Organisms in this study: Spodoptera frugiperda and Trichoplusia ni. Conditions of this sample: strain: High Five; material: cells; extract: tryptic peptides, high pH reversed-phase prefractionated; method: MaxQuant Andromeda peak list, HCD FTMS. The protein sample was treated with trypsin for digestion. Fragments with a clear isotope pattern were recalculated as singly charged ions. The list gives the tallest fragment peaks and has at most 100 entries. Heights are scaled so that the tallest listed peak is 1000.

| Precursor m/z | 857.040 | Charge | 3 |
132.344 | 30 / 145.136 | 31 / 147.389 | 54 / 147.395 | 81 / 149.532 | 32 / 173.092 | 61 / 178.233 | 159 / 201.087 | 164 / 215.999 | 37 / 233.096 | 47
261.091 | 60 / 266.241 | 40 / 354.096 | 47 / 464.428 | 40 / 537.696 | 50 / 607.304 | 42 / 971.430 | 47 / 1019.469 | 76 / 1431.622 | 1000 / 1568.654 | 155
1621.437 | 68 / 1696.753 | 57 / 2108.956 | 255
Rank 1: AEMEAGGNIQHPYAESGATGYEMR (high, 90%)
Mods: none | Chemical formula: C107H161N31O39S2 | Calculated mass: 2568.1009 Da | Matched intensity: 73% | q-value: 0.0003 | Protein's organism: Trichoplusia ni | Precursor neutral mass: 2568.098 Da
Fragment assignments:
y13	1431.622
y20	2108.956
b2	201.087
y14	1568.654
y19 2+	1019.469
a2	173.092
internal EM	261.091
y15	1696.753
internal EM-CO	233.096
y9	971.430